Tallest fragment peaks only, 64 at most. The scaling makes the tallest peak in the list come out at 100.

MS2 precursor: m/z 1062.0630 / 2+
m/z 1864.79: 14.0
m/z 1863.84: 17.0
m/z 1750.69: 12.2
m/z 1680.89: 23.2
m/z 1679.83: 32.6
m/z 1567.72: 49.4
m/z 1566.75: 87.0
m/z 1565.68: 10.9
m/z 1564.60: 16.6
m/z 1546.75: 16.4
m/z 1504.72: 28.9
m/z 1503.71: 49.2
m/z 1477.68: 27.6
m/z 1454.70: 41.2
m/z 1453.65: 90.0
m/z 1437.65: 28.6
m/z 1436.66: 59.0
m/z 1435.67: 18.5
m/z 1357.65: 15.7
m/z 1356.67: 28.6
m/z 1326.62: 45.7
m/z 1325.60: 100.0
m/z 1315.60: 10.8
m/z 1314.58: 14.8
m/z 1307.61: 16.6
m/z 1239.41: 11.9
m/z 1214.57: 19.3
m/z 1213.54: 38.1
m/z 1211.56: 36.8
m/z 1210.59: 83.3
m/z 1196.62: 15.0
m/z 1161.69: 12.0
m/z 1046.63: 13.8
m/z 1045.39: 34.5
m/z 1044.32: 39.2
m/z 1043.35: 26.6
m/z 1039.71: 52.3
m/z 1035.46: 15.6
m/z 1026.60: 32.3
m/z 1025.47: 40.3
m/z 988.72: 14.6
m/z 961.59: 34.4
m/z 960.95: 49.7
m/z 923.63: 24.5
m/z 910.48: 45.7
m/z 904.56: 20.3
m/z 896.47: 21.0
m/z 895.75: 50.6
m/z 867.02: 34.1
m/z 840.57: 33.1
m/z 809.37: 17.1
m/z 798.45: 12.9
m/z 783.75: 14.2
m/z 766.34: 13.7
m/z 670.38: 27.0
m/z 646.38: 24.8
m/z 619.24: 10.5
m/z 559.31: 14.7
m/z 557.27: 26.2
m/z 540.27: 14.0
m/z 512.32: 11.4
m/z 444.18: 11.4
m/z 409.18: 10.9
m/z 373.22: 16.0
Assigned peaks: 373.22 = y3 +LLK | 559.31 = y4 +W | 646.38 = y5 +S | 809.37 = y6 +Y | 910.48 = y7 +T | 1025.47 = y8 +D | 1210.59 = y9 +K(cam) | 1325.60 = y10 +D | 1453.65 = y11 +Q | 1566.75 = y12 +L | 783.75 = y12(2+) | 1679.83 = y13 +L | 840.57 = y13(2+) | 904.56 = y14(2+) +Q | 960.95 = y15(2+) +L | 444.18 = b4 | 557.27 = b5 +L | 670.38 = b6 +L | 798.45 = b7 +Q | 1213.54 = b10 +DK(cam)D | 1314.58 = b11 +T | 1477.68 = b12 +Y | 1564.60 = b13 +S | 1750.69 = b14 +W | 1863.84 = b15 +L | 1307.61 = y10-H2O | 1435.67 = y11-H2O | 1436.66 = y11-NH3 | 540.27 = b5-NH3 | 896.47 = b8-NH3 | 1196.62 = b10-NH3 | 1546.75 = b13-H2O | 1026.60 = y8 iso1 | 1211.56 = y9 iso1 | 1214.57 = b10 iso1 | 1315.60 = b11 iso1 | 1326.62 = y10 iso1 | 1437.65 = y11-NH3 iso1 | 1454.70 = y11 iso1 | 1565.68 = b13 iso1 | 1567.72 = y12 iso1 | 1680.89 = y13 iso1 | 1864.79 = b15 iso1
Hits:
1. AMLQLLQDK(cam)DTYSWLLK 80%
2. AMLQLLQDKD(cam)TYSWLLK 5%
Source protein: Interferon-induced GTP-binding protein Mx1 (MX1, P20591); Protein's organism: Homo sapiens

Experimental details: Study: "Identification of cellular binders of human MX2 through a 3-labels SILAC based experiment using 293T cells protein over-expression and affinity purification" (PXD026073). organism=Homo sapiens. Sample conditions: strain: 293T; material: cell lysate; extract: streptavidin affinity purification. The enzyme used for digestion was trypsin. Measured on LTQ Orbitrap Velos. Fragment m/z values are accurate only to about 0.5.